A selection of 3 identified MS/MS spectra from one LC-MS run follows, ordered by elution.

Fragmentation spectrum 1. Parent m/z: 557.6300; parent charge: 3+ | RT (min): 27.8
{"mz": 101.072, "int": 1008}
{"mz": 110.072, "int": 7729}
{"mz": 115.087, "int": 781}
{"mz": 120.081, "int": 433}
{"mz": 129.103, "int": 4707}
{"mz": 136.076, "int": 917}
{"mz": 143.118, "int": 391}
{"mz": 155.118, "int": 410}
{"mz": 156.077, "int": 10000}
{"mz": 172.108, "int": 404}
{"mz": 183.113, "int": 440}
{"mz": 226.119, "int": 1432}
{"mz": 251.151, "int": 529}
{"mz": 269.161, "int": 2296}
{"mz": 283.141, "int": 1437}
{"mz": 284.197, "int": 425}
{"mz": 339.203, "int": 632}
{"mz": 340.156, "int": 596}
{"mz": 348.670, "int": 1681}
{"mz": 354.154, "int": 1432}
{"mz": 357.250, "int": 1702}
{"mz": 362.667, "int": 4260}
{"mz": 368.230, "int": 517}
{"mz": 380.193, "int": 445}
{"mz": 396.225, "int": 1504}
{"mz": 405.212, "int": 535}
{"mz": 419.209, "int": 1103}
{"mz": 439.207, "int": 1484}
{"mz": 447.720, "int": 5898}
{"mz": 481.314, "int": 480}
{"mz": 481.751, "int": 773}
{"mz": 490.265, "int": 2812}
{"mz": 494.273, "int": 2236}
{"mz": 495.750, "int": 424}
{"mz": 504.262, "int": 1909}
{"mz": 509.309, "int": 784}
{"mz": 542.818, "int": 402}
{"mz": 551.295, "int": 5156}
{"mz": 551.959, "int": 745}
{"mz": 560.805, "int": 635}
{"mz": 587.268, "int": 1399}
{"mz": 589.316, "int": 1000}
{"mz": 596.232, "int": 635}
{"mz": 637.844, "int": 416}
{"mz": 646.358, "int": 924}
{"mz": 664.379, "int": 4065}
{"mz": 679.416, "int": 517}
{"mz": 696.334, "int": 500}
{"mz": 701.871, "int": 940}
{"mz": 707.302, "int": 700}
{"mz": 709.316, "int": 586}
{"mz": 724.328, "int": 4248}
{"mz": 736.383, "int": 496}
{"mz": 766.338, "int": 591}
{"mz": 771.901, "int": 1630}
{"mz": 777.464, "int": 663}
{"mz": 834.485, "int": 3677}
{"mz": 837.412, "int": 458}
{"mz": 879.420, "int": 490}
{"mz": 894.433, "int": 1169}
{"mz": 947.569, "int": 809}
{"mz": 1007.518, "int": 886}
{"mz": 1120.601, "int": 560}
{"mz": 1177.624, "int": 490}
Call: KAEEEHLGILGPQLH
Certainty: fairly high
Could also be: none
Mods: none
Chemical formula: C74H119N21O23
Precursor mass error: -6.3 ppm
Source protein: Ceruloplasmin (CP, P00450)
Species: Homo sapiens
Order taken from the database: none
Marked peaks:
{"mz": 101.072, "int": 1008} "immonium Q"
{"mz": 110.072, "int": 7729} "immonium H"
{"mz": 115.087, "int": 781} "?"
{"mz": 120.081, "int": 433} "?"
{"mz": 129.103, "int": 4707} "?"
{"mz": 136.076, "int": 917} "?"
{"mz": 143.118, "int": 391} "?"
{"mz": 155.118, "int": 410} "?"
{"mz": 156.077, "int": 10000} "y1"
{"mz": 172.108, "int": 404} "?"
{"mz": 183.113, "int": 440} "b2-NH3"
{"mz": 226.119, "int": 1432} "int(PQ)"
{"mz": 251.151, "int": 529} "y2-H2O"
{"mz": 269.161, "int": 2296} "y2"
{"mz": 283.141, "int": 1437} "int(GPQ)"
{"mz": 284.197, "int": 425} "int(LGI)"
{"mz": 339.203, "int": 632} "int(PQL)"
{"mz": 340.156, "int": 596} "?"
{"mz": 348.670, "int": 1681} "?"
{"mz": 354.154, "int": 1432} "b6-NH3++"
{"mz": 357.250, "int": 1702} "?"
{"mz": 362.667, "int": 4260} "b6++"
{"mz": 368.230, "int": 517} "?"
{"mz": 380.193, "int": 445} "y3-NH3"
{"mz": 396.225, "int": 1504} "int(LGPQ)"
{"mz": 405.212, "int": 535} "?"
{"mz": 419.209, "int": 1103} "b7++"
{"mz": 439.207, "int": 1484} "b8-NH3++"
{"mz": 447.720, "int": 5898} "b8++"
{"mz": 481.314, "int": 480} "?"
{"mz": 481.751, "int": 773} "?"
{"mz": 490.265, "int": 2812} "?"
{"mz": 494.273, "int": 2236} "y4"
{"mz": 495.750, "int": 424} "b9-NH3++"
{"mz": 504.262, "int": 1909} "b9++"
{"mz": 509.309, "int": 784} "?"
{"mz": 542.818, "int": 402} "y10++"
{"mz": 551.295, "int": 5156} "y5"
{"mz": 551.959, "int": 745} "prec-NH3+++"
{"mz": 560.805, "int": 635} "b10++"
{"mz": 587.268, "int": 1399} "b5"
{"mz": 589.316, "int": 1000} "b11++"
{"mz": 596.232, "int": 635} "?"
{"mz": 637.844, "int": 416} "b12++"
{"mz": 646.358, "int": 924} "?"
{"mz": 664.379, "int": 4065} "y6"
{"mz": 679.416, "int": 517} "?"
{"mz": 696.334, "int": 500} "a6"
{"mz": 701.871, "int": 940} "b13++"
{"mz": 707.302, "int": 700} "b6-NH3"
{"mz": 709.316, "int": 586} "?"
{"mz": 724.328, "int": 4248} "b6"
{"mz": 736.383, "int": 496} "y13++"
{"mz": 766.338, "int": 591} "?"
{"mz": 771.901, "int": 1630} "y14++"
{"mz": 777.464, "int": 663} "y7"
{"mz": 834.485, "int": 3677} "y8"
{"mz": 837.412, "int": 458} "b7"
{"mz": 879.420, "int": 490} "?"
{"mz": 894.433, "int": 1169} "b8"
{"mz": 947.569, "int": 809} "y9"
{"mz": 1007.518, "int": 886} "b9"
{"mz": 1120.601, "int": 560} "b10"
{"mz": 1177.624, "int": 490} "b11"

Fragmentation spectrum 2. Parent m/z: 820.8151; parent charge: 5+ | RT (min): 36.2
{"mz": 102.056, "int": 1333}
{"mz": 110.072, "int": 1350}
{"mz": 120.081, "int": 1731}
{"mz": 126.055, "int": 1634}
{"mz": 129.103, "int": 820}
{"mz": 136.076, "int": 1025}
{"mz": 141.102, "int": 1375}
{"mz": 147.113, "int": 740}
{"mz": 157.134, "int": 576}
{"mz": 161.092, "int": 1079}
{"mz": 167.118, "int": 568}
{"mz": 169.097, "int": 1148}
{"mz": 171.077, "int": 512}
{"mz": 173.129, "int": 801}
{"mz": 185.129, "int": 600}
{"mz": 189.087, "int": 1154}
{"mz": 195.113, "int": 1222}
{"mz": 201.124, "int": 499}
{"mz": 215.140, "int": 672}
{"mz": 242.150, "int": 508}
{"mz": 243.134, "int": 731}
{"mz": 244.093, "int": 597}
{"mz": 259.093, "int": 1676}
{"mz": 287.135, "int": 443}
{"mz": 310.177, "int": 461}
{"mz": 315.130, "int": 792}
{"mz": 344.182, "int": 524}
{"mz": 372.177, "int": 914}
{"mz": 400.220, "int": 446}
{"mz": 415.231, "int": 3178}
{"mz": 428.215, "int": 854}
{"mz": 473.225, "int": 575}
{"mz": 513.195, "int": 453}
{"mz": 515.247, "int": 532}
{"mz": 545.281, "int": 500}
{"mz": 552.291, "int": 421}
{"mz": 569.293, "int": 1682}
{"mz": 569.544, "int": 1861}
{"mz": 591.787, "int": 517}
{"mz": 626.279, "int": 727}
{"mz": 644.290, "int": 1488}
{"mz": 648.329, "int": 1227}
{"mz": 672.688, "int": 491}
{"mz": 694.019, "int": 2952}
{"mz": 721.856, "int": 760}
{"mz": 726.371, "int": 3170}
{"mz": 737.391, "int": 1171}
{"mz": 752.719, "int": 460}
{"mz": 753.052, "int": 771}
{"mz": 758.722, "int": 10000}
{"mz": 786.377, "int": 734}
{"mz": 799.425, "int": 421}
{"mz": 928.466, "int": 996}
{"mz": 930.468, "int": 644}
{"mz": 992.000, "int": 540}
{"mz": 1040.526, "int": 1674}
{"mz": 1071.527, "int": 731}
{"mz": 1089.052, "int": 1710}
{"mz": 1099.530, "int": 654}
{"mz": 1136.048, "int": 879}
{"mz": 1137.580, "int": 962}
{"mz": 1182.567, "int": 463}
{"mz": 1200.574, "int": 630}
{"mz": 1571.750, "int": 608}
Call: GEGALSEPSATVTIEELAAPPPPVLM[Oxidation]HHGESSQVLHPGNK
Certainty: fairly high
Could also be: none
Mods: oxidation on M26
Chemical formula: C178H283N49O60S
Precursor mass error: +1.7 ppm
Source protein: Alpha-1B-glycoprotein (A1BG, P04217)
Species: Homo sapiens
Order taken from the database: G1-G3, P8-V12, I14-E16, L17-A19, P23-L35, P37-N39
Marked peaks:
{"mz": 102.056, "int": 1333} "immonium E"
{"mz": 110.072, "int": 1350} "immonium H"
{"mz": 120.081, "int": 1731} "?"
{"mz": 126.055, "int": 1634} "?"
{"mz": 129.103, "int": 820} "y1-H2O"
{"mz": 136.076, "int": 1025} "?"
{"mz": 141.102, "int": 1375} "int(AP-CO)"
{"mz": 147.113, "int": 740} "y1"
{"mz": 157.134, "int": 576} "int(AL-CO)"
{"mz": 161.092, "int": 1079} "?"
{"mz": 167.118, "int": 568} "int(PP-CO)"
{"mz": 169.097, "int": 1148} "int(AP)"
{"mz": 171.077, "int": 512} "?"
{"mz": 173.129, "int": 801} "int(LS-CO)"
{"mz": 185.129, "int": 600} "int(AL)"
{"mz": 189.087, "int": 1154} "?"
{"mz": 195.113, "int": 1222} "int(PP)"
{"mz": 201.124, "int": 499} "int(LS)"
{"mz": 215.140, "int": 672} "int(TI)"
{"mz": 242.150, "int": 508} "int(GAL)"
{"mz": 243.134, "int": 731} "int(IE)"
{"mz": 244.093, "int": 597} "b3"
{"mz": 259.093, "int": 1676} "int(EE)"
{"mz": 287.135, "int": 443} "a4"
{"mz": 310.177, "int": 461} "?"
{"mz": 315.130, "int": 792} "b4"
{"mz": 344.182, "int": 524} "int(TIE)"
{"mz": 372.177, "int": 914} "int(IEE)"
{"mz": 400.220, "int": 446} "a5"
{"mz": 415.231, "int": 3178} "y4"
{"mz": 428.215, "int": 854} "b5"
{"mz": 473.225, "int": 575} "int(TIEE)"
{"mz": 513.195, "int": 453} "?"
{"mz": 515.247, "int": 532} "b6"
{"mz": 545.281, "int": 500} "?"
{"mz": 552.291, "int": 421} "y5"
{"mz": 569.293, "int": 1682} "?"
{"mz": 569.544, "int": 1861} "?"
{"mz": 591.787, "int": 517} "?"
{"mz": 626.279, "int": 727} "b7-H2O"
{"mz": 644.290, "int": 1488} "b7"
{"mz": 648.329, "int": 1227} "?"
{"mz": 672.688, "int": 491} "?"
{"mz": 694.019, "int": 2952} "y19+++"
{"mz": 721.856, "int": 760} "?"
{"mz": 726.371, "int": 3170} "y20+++"
{"mz": 737.391, "int": 1171} "?"
{"mz": 752.719, "int": 460} "?"
{"mz": 753.052, "int": 771} "?"
{"mz": 758.722, "int": 10000} "y21+++"
{"mz": 786.377, "int": 734} "?"
{"mz": 799.425, "int": 421} "?"
{"mz": 928.466, "int": 996} "?"
{"mz": 930.468, "int": 644} "?"
{"mz": 992.000, "int": 540} "y18++"
{"mz": 1040.526, "int": 1674} "y19++"
{"mz": 1071.527, "int": 731} "a12"
{"mz": 1089.052, "int": 1710} "y20++"
{"mz": 1099.530, "int": 654} "b12"
{"mz": 1136.048, "int": 879} "?"
{"mz": 1137.580, "int": 962} "y21++"
{"mz": 1182.567, "int": 463} "b13-H2O"
{"mz": 1200.574, "int": 630} "b13"
{"mz": 1571.750, "int": 608} "b16"

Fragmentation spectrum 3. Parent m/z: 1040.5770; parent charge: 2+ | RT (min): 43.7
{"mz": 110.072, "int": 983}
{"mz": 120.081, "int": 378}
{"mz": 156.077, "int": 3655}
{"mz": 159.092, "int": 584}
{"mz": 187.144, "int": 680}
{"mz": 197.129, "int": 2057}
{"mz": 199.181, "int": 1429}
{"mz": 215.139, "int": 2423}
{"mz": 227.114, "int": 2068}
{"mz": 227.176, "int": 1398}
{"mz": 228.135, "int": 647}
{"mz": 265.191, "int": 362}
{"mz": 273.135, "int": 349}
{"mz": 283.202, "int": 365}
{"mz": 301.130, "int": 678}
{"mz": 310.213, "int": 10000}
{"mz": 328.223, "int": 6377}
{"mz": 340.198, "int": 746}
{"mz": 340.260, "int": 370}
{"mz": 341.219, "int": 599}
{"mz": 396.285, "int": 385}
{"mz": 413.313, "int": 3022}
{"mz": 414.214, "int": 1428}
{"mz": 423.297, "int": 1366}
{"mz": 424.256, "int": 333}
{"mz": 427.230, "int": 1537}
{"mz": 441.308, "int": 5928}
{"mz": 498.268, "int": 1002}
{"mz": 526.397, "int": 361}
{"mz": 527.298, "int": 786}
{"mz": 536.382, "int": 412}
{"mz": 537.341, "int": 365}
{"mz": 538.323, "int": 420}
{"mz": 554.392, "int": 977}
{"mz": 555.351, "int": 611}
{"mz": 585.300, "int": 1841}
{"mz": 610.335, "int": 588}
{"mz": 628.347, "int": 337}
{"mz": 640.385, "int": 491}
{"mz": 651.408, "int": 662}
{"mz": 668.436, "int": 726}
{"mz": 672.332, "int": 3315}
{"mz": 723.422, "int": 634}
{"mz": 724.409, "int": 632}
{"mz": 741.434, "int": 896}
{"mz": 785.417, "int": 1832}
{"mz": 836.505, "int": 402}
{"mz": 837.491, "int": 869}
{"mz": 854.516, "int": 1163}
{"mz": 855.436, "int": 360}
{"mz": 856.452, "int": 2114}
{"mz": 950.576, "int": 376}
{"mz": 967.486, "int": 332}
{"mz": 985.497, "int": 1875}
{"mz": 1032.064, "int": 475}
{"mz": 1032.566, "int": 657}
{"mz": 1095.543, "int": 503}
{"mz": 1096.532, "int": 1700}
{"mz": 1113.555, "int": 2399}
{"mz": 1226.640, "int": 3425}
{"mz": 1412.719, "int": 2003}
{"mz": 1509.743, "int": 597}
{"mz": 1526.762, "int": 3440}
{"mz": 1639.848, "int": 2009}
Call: ITLIINWLQEALSSASLAH
Certainty: high
Could also be: none
Mods: none
Chemical formula: C95H154N24O28
Precursor mass error: +1.4 ppm
Source protein: Apolipoprotein B-100 (APOB, P04114)
Species: Homo sapiens
Order taken from the database: I1-T2
Marked peaks:
{"mz": 110.072, "int": 983} "immonium H"
{"mz": 120.081, "int": 378} "?"
{"mz": 156.077, "int": 3655} "y1"
{"mz": 159.092, "int": 584} "immonium W"
{"mz": 187.144, "int": 680} "a2"
{"mz": 197.129, "int": 2057} "b2-H2O"
{"mz": 199.181, "int": 1429} "int(LI-CO)"
{"mz": 215.139, "int": 2423} "b2"
{"mz": 227.114, "int": 2068} "y2"
{"mz": 227.176, "int": 1398} "int(LI)"
{"mz": 228.135, "int": 647} "int(IN)"
{"mz": 265.191, "int": 362} "?"
{"mz": 273.135, "int": 349} "int(NW-CO)"
{"mz": 283.202, "int": 365} "?"
{"mz": 301.130, "int": 678} "int(NW)"
{"mz": 310.213, "int": 10000} "b3-H2O"
{"mz": 328.223, "int": 6377} "b3"
{"mz": 340.198, "int": 746} "y3"
{"mz": 340.260, "int": 370} "int(LII)"
{"mz": 341.219, "int": 599} "int(IIN)"
{"mz": 396.285, "int": 385} "?"
{"mz": 413.313, "int": 3022} "a4"
{"mz": 414.214, "int": 1428} "int(INW)"
{"mz": 423.297, "int": 1366} "b4-H2O"
{"mz": 424.256, "int": 333} "?"
{"mz": 427.230, "int": 1537} "y4"
{"mz": 441.308, "int": 5928} "b4"
{"mz": 498.268, "int": 1002} "y5"
{"mz": 526.397, "int": 361} "a5"
{"mz": 527.298, "int": 786} "int(IINW)"
{"mz": 536.382, "int": 412} "b5-H2O"
{"mz": 537.341, "int": 365} "?"
{"mz": 538.323, "int": 420} "?"
{"mz": 554.392, "int": 977} "b5"
{"mz": 555.351, "int": 611} "?"
{"mz": 585.300, "int": 1841} "y6"
{"mz": 610.335, "int": 588} "?"
{"mz": 628.347, "int": 337} "?"
{"mz": 640.385, "int": 491} "?"
{"mz": 651.408, "int": 662} "b6-NH3"
{"mz": 668.436, "int": 726} "b6"
{"mz": 672.332, "int": 3315} "y7"
{"mz": 723.422, "int": 634} "?"
{"mz": 724.409, "int": 632} "?"
{"mz": 741.434, "int": 896} "?"
{"mz": 785.417, "int": 1832} "y8"
{"mz": 836.505, "int": 402} "b7-H2O"
{"mz": 837.491, "int": 869} "b7-NH3"
{"mz": 854.516, "int": 1163} "b7"
{"mz": 855.436, "int": 360} "?"
{"mz": 856.452, "int": 2114} "y9"
{"mz": 950.576, "int": 376} "b8-NH3"
{"mz": 967.486, "int": 332} "y10-H2O"
{"mz": 985.497, "int": 1875} "y10"
{"mz": 1032.064, "int": 475} "prec-NH3++"
{"mz": 1032.566, "int": 657} "prec-NH3++ isotope"
{"mz": 1095.543, "int": 503} "y11-H2O"
{"mz": 1096.532, "int": 1700} "y11-NH3"
{"mz": 1113.555, "int": 2399} "y11"
{"mz": 1226.640, "int": 3425} "y12"
{"mz": 1412.719, "int": 2003} "y13"
{"mz": 1509.743, "int": 597} "y14-NH3"
{"mz": 1526.762, "int": 3440} "y14"
{"mz": 1639.848, "int": 2009} "y15"

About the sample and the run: Material from Homo sapiens was analysed. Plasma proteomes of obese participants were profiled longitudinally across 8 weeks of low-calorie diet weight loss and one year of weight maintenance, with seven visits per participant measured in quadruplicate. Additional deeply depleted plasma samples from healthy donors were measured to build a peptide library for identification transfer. Plasma diluted, SDC reduction/alkylation, trypsin/LysC digestion, StageTip cleanup on automated platform; EASY-nLC 1000, 40 cm C18 column, 45 min gradient, Q Exactive HF, positive mode, top15 DDA. MS/MS fragmentation: HCD.